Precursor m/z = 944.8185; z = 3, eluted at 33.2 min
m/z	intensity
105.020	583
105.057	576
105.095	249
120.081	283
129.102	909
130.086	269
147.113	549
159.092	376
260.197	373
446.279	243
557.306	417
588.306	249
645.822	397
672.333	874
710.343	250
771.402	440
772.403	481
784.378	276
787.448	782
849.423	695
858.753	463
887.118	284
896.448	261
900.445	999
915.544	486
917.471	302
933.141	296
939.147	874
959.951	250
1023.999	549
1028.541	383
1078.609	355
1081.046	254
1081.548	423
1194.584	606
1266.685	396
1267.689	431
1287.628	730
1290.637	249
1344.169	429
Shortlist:
#1 SVRVDDVEKFDEFSTYKGGLNWIK (prob. 99%)
Formula: C129H194N32O40; Calculated monoisotopic mass: 2831.4130 Da; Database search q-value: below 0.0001; Measured neutral mass: 2831.434 Da
Assignments: 120.08 is immonium F | 129.10 is y1-H2O | 130.09 is y1-NH3 | 147.11 is y1 | 159.09 is immonium W | 260.20 is y2 | 446.28 is y3 | 557.31 is b5 | 588.31 is b10++ | 645.82 is b11++ | 672.33 is b6 | 710.34 is b12++ | 771.40 is b7 | 787.45 is y7 | 900.45 is b8 | 915.54 is y8 | 939.15 is prec-NH3+++ | 1028.54 is b9 | 1078.61 is y9 | 1081.05 is y18++ | 1081.55 is y18++ M+1 | 1266.69 is y11 | 1267.69 is y11 M+1 | 1290.64 is b11

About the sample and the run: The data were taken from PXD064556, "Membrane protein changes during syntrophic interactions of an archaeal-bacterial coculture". The study's record names Nitratidesulfovibrio vulgaris str. Hildenborough and Methanococcus maripaludis S2. Sample conditions: treatment: monoculture; material: whole cells; medium: CCMA medium, anaerobic, 37 °C; time: stationary phase. Digestion enzyme: trypsin. Which instrument and fragmentation? Orbitrap Exploris 480 and HCD.